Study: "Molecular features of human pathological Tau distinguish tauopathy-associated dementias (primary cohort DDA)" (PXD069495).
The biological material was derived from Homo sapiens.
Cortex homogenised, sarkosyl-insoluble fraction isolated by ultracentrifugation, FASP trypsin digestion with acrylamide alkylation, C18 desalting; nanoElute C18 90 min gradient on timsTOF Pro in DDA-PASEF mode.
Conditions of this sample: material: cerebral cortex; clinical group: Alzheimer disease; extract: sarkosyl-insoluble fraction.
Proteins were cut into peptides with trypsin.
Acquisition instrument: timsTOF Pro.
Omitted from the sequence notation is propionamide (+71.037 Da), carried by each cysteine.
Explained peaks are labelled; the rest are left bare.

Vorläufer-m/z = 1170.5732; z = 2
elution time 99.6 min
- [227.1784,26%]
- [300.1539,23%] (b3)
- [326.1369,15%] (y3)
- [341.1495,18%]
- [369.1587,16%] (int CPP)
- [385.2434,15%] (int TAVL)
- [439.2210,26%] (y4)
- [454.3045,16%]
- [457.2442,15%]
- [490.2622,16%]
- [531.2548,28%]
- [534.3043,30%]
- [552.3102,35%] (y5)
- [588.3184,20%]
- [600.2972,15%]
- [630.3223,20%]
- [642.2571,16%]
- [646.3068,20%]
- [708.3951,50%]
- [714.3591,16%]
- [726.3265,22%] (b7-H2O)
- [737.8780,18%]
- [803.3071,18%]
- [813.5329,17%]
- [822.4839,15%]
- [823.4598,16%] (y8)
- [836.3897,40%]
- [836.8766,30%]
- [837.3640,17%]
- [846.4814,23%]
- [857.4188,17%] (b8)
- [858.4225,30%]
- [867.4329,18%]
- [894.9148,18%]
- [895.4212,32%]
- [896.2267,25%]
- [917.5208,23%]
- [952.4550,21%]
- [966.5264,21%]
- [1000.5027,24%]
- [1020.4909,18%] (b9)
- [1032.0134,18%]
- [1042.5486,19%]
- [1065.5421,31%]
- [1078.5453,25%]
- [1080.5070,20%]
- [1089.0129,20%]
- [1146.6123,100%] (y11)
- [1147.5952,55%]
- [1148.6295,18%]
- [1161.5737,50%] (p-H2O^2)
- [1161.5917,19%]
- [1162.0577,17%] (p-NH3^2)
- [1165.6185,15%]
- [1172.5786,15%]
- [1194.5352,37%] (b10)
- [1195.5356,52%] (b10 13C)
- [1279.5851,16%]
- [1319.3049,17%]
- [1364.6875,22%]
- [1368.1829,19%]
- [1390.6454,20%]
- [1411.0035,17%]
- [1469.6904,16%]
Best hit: EGILSDEIYCPPETAVLLGSY [0.90]
Precursor mass error: +3.2 ppm
Intensity explained: 30%
Backbone bonds with an ion: 8 of 20
Protein match: Ezrin (EZR, P15311)
Residues: 108-128
Observed mass: 2339.132 Da
Termini: one end was not made by the enzyme
Order taken from the database: E1-I3, L4-I8, P11-E13, T14-V16, G19-Y21